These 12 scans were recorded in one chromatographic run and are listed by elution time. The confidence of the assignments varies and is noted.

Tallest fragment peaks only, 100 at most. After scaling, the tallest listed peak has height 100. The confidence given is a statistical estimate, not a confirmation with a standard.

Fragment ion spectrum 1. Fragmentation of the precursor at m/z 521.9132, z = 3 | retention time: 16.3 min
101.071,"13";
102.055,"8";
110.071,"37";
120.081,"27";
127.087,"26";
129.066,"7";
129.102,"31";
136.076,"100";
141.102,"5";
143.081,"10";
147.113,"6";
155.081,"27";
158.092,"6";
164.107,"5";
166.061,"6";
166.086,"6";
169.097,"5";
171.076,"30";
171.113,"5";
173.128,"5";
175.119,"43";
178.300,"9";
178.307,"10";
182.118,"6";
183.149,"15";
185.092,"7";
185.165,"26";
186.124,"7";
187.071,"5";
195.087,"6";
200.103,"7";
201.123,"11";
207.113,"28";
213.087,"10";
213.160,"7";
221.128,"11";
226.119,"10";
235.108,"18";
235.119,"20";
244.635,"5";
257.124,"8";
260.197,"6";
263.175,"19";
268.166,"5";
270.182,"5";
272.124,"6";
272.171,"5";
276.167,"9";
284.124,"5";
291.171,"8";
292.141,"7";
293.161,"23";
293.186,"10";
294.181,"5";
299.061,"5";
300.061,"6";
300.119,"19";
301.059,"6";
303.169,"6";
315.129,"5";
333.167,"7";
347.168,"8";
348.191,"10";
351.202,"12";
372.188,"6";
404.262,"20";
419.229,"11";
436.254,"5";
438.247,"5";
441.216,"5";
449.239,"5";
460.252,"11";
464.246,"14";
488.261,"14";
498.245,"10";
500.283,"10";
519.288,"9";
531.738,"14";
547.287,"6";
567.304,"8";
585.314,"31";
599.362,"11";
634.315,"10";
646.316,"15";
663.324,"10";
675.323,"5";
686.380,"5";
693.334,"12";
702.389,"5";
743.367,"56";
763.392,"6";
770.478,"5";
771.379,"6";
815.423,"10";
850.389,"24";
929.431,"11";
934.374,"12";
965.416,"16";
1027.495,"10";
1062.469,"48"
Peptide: YAGPLPDSEDDTRK
Confidence in the match: high
Explained intensity: 28%; Protein match: Dystonin (O3P69_016548, A0AAW0SHI8); Neutral mass: 1562.718 Da
Interpreted peaks:
147.11,y1
404.26,y3
519.29,y4
634.32,y5
850.39,y7
965.42,y8
1062.47,y9
531.74,y9++
235.11,b2
129.10,y1-H2O
207.11,a2
226.12,AGP internal
268.17,GPL internal
300.12,PDS internal
102.06,imm E
136.08,imm Y

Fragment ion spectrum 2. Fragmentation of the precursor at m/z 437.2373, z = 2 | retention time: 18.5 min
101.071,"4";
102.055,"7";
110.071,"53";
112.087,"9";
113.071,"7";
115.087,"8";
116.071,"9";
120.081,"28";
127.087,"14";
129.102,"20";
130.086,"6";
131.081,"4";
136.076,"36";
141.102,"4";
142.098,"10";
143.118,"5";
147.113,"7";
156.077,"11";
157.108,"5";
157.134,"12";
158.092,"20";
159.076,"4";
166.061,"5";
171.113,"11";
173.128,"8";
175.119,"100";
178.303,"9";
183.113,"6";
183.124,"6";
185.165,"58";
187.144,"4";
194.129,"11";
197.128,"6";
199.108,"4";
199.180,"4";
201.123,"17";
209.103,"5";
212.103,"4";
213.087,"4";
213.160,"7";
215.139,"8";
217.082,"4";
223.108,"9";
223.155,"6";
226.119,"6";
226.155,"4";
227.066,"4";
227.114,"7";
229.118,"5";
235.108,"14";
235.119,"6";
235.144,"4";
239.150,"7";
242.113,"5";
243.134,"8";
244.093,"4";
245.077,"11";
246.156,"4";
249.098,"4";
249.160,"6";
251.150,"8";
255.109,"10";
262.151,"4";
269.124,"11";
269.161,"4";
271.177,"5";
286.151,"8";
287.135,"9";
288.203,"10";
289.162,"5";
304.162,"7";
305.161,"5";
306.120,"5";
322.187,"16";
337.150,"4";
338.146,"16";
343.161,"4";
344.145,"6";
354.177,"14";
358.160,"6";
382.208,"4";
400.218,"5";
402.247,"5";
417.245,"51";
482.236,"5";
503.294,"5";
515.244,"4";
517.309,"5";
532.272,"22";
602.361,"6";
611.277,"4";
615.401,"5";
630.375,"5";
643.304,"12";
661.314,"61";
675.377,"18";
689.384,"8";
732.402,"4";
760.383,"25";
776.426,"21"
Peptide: LVEDLER
Confidence in the match: high
Explained intensity: 38%; Neutral mass: 872.460 Da
Interpreted peaks:
175.12,y1
304.16,y2
417.25,y3
532.27,y4
661.31,y5
760.38,y6
213.16,b2
157.11,y1-H2O
158.09,y1-NH3
286.15,y2-H2O
287.14,y2-NH3
400.22,y3-NH3
515.24,y4-NH3
643.30,y5-H2O
185.17,a2
344.15,VED internal
358.16,EDL internal
102.06,imm E
112.09,imm R-NH3

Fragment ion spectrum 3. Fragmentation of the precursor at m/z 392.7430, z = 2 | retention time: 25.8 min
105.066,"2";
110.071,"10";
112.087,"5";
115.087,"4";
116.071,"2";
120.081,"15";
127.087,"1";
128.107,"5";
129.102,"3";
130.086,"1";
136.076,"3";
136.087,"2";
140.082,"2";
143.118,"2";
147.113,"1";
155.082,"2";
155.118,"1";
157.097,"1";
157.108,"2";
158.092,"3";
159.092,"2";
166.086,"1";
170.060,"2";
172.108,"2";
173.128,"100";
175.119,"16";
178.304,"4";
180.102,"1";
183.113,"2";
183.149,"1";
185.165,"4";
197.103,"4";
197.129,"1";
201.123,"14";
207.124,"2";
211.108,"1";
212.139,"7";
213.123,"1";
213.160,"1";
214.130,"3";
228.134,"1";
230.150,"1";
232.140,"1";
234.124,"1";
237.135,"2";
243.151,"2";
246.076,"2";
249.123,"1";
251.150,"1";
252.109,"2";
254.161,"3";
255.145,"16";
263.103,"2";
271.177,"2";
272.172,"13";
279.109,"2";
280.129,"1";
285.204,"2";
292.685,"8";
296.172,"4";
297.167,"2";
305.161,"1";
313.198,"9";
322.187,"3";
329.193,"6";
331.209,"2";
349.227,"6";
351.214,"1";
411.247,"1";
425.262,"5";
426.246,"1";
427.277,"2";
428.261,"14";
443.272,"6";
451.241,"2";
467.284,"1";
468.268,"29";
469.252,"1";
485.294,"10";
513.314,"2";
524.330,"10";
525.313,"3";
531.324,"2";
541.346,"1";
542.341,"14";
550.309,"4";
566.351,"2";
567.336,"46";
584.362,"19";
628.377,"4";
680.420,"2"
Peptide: RGVSLPR
Confidence in the match: moderate
Neutral mass: 783.471 Da
Interpreted peaks:
175.12,y1
272.17,y2
628.38,y6
214.13,b2
313.20,b3
513.31,b5
157.11,y1-H2O
158.09,y1-NH3
254.16,y2-H2O
255.15,y2-NH3
228.13,y4-NH3++
197.10,b2-NH3
296.17,b3-NH3
285.20,a3
112.09,imm R-NH3

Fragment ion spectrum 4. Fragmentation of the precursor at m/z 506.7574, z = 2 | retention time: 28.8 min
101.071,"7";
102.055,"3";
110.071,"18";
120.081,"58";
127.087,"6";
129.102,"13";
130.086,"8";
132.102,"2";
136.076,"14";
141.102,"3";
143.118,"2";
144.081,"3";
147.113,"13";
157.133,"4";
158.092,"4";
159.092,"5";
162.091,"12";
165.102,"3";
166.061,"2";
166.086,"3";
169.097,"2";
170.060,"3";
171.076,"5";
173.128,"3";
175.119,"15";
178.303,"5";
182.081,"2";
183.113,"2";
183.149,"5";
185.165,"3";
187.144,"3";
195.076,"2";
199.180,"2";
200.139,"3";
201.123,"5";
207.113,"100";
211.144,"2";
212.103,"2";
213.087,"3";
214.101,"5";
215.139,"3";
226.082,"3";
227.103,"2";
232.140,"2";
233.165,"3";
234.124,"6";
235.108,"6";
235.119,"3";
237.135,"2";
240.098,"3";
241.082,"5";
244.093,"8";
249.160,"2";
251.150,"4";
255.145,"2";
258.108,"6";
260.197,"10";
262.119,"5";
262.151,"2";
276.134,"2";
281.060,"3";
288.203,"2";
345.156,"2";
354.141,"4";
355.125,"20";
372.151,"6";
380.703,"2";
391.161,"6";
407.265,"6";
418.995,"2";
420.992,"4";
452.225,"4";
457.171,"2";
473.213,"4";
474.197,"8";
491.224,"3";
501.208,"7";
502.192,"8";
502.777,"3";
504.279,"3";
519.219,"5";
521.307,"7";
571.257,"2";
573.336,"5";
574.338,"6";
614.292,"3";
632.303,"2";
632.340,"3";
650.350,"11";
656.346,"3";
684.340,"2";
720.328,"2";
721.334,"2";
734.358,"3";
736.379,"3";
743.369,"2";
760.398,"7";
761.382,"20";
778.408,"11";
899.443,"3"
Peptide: SFQENFLK
Confidence in the match: very high
Explained intensity: 55%; Protein match: VWFD domain-containing protein (O3P69_005901, A0AAW0U7J7); Neutral mass: 1011.500 Da
Interpreted peaks:
147.11,y1
260.20,y2
407.27,y3
521.31,y4
650.35,y5
778.41,y6
235.11,b2
129.10,y1-H2O
130.09,y1-NH3
504.28,y4-NH3
632.34,y5-H2O
760.40,y6-H2O
761.38,y6-NH3
380.70,y6-H2O++
345.16,b3-H2O
474.20,b4-H2O
207.11,a2
226.08,EN-H2O internal
234.12,NF-CO internal
240.10,QE-H2O internal
244.09,EN internal
258.11,QE internal
262.12,NF internal
276.13,FQ internal
354.14,QEN-H2O internal
372.15,QEN internal
391.16,ENF internal
519.22,FQEN internal
101.07,imm Q
102.06,imm E
120.08,imm F

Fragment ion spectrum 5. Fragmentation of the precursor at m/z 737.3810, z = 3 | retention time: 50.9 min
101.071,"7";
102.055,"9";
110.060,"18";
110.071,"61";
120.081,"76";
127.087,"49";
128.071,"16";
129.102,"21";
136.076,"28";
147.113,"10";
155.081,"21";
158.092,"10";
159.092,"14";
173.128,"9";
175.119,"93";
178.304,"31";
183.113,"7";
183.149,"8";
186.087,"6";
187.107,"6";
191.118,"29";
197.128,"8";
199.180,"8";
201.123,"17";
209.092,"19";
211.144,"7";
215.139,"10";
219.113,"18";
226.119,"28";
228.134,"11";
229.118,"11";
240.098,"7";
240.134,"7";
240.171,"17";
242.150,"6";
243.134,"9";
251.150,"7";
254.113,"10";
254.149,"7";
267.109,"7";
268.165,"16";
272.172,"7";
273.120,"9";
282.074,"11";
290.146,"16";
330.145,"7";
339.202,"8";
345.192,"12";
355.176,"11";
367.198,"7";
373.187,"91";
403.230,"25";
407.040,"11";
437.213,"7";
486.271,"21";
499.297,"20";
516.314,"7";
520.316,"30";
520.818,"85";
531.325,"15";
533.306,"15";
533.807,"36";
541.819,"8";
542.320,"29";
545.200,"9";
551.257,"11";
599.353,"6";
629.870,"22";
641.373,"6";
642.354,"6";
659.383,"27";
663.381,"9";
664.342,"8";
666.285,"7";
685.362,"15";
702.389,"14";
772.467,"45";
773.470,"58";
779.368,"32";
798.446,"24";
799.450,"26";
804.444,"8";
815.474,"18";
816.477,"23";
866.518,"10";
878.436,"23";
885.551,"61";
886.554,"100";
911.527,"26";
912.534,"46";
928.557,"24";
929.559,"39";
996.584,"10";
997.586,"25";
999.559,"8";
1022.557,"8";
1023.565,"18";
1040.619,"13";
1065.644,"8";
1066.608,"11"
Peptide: no reliable match
Neutral mass: 2209.121 Da
A peptide near this m/z would explain some peaks: LGEHNIDVLEGNEQFINAAK [z=3] - y1 147.11, y4 403.23, b4 437.21, y5 516.31, b5 551.26, y6 663.38, b6 664.34, b7 779.37, b8 878.44

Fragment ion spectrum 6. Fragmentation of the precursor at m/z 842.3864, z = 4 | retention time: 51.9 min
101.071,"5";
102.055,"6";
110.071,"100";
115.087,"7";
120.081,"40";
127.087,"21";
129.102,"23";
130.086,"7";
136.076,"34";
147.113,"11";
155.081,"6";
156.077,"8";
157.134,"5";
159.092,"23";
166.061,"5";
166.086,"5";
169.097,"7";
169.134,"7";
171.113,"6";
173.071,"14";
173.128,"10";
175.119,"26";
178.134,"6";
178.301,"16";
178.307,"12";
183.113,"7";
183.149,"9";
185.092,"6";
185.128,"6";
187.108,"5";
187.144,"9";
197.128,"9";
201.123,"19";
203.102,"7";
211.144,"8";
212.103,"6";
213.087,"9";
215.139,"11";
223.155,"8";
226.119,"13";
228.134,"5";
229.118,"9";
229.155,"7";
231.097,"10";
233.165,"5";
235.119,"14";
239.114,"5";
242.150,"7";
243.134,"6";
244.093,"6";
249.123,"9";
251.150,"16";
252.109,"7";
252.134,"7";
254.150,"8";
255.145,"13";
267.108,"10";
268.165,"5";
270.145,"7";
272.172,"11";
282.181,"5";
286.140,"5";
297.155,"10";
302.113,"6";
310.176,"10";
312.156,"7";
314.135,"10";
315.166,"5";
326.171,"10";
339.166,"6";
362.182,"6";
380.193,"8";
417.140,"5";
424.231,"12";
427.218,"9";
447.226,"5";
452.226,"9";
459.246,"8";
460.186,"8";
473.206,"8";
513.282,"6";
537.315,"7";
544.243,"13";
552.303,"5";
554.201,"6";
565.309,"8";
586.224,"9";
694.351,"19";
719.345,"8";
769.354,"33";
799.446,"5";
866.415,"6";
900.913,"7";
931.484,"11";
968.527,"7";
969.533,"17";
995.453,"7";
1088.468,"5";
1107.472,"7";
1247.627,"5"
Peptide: unknown
Neutral mass: 3365.516 Da

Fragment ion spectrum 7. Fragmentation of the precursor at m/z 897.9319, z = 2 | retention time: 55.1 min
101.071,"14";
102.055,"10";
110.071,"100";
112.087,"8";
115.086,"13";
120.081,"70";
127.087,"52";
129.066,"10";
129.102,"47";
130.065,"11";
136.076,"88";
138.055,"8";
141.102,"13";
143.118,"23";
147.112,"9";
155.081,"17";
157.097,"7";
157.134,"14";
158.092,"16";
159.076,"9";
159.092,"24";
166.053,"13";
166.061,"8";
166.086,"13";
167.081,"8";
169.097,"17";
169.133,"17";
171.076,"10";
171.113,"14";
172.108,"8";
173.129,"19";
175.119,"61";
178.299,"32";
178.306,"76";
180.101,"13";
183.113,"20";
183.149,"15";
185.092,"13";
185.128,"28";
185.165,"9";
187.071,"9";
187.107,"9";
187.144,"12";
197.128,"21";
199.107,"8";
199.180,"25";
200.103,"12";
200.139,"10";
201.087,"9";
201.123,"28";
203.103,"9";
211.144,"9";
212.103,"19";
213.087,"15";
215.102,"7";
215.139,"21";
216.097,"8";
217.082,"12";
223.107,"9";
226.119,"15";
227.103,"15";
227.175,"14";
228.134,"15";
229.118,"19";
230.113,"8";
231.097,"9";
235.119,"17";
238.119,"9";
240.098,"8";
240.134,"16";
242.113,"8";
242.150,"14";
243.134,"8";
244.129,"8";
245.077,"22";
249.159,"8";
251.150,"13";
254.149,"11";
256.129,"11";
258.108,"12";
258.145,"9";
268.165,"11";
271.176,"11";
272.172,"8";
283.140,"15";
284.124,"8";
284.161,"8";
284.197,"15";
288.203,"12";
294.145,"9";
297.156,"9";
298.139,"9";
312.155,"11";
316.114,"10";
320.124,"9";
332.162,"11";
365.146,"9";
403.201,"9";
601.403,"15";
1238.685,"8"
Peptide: unknown
Neutral mass: 1793.849 Da

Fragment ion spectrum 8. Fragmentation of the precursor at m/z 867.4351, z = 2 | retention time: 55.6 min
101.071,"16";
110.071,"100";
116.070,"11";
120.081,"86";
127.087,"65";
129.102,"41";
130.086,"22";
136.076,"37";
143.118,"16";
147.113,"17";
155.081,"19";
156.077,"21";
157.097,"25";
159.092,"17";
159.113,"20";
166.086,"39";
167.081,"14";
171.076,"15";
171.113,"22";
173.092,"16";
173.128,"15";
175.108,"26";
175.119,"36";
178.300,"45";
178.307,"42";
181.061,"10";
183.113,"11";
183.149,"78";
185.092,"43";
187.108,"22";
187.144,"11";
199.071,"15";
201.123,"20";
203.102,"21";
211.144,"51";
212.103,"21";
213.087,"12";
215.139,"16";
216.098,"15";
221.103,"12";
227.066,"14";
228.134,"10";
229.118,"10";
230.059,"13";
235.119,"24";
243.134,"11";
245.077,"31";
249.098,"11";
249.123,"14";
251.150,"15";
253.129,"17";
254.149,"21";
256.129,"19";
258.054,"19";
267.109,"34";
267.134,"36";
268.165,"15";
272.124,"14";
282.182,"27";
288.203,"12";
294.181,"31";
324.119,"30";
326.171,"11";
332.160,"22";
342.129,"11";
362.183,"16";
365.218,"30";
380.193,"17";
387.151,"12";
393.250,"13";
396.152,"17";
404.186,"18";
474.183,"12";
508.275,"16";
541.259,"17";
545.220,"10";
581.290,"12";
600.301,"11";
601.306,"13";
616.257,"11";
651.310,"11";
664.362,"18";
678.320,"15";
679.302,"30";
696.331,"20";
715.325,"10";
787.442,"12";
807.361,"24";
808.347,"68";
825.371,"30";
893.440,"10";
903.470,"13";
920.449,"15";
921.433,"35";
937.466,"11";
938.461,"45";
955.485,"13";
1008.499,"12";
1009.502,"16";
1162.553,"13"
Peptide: EDPLATVAASDGVDVFK
Confidence in the match: high
Explained intensity: 16%; Protein match: formyltetrahydrofolate dehydrogenase (O3P69_018098, A0AAW0THQ8); Neutral mass: 1732.856 Da
Interpreted peaks:
147.11,y1
294.18,y2
393.25,y3
508.28,y4
664.36,y6
937.47,y9
1008.50,y10
245.08,b2
342.13,b3
129.10,y1-H2O
130.09,y1-NH3
227.07,b2-H2O
324.12,b3-H2O
120.08,imm F

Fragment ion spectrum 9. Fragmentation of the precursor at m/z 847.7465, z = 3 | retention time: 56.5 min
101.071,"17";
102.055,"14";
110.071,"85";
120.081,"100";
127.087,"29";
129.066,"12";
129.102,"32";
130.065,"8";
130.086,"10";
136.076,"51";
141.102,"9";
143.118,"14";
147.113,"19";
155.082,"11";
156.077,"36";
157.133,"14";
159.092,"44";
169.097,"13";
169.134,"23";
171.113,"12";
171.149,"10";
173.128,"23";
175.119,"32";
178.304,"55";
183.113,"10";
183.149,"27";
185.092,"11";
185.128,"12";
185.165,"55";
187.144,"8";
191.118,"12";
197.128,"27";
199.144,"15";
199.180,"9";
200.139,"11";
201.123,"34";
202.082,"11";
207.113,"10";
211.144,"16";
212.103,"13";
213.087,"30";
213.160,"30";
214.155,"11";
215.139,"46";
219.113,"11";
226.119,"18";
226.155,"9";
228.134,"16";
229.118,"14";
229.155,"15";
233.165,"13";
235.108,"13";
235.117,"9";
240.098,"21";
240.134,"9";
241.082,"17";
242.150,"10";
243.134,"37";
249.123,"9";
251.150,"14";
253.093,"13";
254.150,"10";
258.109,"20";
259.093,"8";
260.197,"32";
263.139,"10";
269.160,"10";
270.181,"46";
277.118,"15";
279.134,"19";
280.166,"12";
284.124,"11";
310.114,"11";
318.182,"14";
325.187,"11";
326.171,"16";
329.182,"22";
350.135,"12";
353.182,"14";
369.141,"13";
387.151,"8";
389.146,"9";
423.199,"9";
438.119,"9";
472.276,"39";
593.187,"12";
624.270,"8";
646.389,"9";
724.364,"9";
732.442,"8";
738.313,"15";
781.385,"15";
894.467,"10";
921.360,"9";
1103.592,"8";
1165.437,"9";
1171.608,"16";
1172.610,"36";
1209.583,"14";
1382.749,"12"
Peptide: LEEQLAFSDWINSNLGHDPDLK
Confidence in the match: high
Explained intensity: 32%; Protein match: Plastin-2 (O3P69_006362, A0AAW0U5A9); Neutral mass: 2540.218 Da
Interpreted peaks:
147.11,y1
260.20,y2
472.28,y4
724.36,y6
781.39,y7
894.47,y8
1209.58,y11
243.13,b2
129.10,y1-H2O
130.09,y1-NH3
215.14,a2
310.11,GHD internal
326.17,PDL internal
350.14,FSD internal
369.14,EEQ-H2O internal
387.15,EEQ internal
389.15,SDW internal
423.20,LGHD internal
101.07,imm Q
102.06,imm E
110.07,imm H
120.08,imm F
159.09,imm W

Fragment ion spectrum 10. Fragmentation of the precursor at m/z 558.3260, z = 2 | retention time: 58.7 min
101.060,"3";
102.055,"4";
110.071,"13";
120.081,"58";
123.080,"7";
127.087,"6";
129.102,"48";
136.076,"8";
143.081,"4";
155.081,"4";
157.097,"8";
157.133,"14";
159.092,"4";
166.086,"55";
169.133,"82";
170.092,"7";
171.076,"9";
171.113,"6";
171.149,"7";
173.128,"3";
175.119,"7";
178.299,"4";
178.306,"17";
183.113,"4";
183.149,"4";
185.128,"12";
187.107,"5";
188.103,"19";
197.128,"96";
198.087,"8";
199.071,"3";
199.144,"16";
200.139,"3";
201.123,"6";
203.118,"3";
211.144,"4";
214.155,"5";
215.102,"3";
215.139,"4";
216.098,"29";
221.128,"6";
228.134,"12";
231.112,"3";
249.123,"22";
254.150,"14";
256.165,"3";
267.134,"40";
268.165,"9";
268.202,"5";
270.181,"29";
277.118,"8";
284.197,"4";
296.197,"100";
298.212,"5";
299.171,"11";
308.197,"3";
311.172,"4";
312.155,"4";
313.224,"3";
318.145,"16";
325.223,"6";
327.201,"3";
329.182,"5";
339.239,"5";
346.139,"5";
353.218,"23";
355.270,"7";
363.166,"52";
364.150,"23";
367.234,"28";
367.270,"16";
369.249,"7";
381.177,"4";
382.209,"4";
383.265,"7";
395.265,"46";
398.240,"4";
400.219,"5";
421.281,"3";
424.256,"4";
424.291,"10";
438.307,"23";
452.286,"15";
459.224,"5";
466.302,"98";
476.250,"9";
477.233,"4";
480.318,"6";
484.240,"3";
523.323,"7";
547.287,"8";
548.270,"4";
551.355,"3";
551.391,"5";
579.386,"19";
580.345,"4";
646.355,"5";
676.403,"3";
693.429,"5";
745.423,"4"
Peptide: not identified
Neutral mass: 1114.637 Da

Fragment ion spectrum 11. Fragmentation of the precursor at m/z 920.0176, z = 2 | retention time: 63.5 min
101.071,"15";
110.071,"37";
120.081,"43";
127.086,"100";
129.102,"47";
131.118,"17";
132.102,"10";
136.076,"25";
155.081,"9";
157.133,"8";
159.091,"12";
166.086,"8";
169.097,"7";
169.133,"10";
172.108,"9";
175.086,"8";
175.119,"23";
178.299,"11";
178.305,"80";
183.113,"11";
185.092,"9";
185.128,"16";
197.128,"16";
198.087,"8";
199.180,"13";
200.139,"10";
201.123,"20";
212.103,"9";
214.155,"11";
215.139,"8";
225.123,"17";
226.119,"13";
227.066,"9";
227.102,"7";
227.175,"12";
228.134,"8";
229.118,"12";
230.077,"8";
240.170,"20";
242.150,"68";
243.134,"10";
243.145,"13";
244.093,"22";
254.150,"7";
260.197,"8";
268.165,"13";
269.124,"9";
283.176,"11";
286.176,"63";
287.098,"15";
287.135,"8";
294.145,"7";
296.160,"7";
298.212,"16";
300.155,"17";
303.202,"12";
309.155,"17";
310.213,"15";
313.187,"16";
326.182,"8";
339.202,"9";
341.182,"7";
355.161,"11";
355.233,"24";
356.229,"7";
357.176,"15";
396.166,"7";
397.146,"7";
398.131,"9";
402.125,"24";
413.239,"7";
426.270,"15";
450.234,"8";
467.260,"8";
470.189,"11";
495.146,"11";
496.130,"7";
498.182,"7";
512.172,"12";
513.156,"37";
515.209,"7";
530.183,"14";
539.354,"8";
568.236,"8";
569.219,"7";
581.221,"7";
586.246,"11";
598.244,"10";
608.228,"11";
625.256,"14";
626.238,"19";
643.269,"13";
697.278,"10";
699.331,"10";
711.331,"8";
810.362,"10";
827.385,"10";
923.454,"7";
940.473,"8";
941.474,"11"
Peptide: unassigned
Neutral mass: 1838.021 Da

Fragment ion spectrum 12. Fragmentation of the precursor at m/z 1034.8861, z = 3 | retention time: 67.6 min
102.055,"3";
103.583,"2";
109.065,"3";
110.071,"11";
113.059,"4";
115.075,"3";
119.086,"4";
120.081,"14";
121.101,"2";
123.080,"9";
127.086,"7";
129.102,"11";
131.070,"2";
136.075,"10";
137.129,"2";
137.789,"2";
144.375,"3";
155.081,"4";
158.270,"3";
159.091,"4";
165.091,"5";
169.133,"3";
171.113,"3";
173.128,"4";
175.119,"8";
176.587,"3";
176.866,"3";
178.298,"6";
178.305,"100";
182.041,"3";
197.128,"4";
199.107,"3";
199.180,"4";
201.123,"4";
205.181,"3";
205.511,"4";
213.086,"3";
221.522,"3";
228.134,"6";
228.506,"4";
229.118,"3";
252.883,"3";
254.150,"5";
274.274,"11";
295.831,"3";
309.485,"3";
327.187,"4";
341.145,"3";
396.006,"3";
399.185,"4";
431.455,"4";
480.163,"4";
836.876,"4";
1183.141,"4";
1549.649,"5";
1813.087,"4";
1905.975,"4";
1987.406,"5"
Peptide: unidentified
Neutral mass: 3101.636 Da

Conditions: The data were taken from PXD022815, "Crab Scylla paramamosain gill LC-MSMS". The analysed material came from Scylla paramamosain. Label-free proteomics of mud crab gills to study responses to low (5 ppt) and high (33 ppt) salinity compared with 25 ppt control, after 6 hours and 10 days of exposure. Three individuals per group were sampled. Enzyme: trypsin. Mass spectrometer Orbitrap Fusion Lumos, fragmentation HCD.